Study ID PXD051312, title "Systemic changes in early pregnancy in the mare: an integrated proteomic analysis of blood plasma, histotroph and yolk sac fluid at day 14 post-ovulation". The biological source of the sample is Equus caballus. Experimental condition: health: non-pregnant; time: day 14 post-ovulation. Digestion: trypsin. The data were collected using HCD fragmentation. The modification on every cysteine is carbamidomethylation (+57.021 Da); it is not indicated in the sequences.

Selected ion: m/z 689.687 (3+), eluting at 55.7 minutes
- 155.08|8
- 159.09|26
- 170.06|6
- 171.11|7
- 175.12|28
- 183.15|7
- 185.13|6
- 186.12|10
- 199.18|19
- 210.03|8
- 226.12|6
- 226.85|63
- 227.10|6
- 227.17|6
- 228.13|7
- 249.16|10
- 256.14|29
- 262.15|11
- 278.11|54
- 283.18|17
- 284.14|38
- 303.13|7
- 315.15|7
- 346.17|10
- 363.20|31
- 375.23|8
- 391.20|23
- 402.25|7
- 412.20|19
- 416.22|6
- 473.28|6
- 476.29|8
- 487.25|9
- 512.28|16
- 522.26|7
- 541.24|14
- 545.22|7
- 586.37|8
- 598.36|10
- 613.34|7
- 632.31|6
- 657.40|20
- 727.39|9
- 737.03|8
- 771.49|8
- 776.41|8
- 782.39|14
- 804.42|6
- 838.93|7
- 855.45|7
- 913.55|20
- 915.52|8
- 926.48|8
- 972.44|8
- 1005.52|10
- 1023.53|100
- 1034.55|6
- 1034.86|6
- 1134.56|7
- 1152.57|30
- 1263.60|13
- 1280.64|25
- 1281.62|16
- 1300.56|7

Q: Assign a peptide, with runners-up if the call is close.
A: GGYILPWQEPAQNTHLSR
Confidence in the match: 0.99
Alternatives: none found

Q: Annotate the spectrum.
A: 175.12 y(1) | 262.15 y(2) | 375.23 y(3) | 613.34 y(5) | 727.39 y(6) | 855.45 y(7) | 926.48 y(8) | 1023.53 y(9) | 512.28 y(9)^2 | 1152.57 y(10) | 1280.64 y(11) | 782.39 y(13)^2 | 838.93 y(14)^2 | 1005.52 y(17)^2 | 278.11 b(3) | 391.20 b(4) | 1134.56 y(10)-H2O | 1263.60 y(11)-NH3 | 632.31 y(11)-NH3^2 | 363.20 a(4) | 199.18 internal-IL-CO | 227.10 internal-EP | 227.17 internal-IL | 256.14 internal-PW-CO | 284.14 internal-PW | 315.15 internal-WQ | 412.20 internal-PWQ | 541.24 internal-PWQE | 159.09 immonium W

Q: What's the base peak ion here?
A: Peak at m/z 1023.53, assigned y(9): the last 9 residues (PAQNTHLSR), charge 1+.

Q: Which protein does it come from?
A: Maltase-glucoamylase (MGAM, A0A3Q2LDB5), residues 1741 to 1758.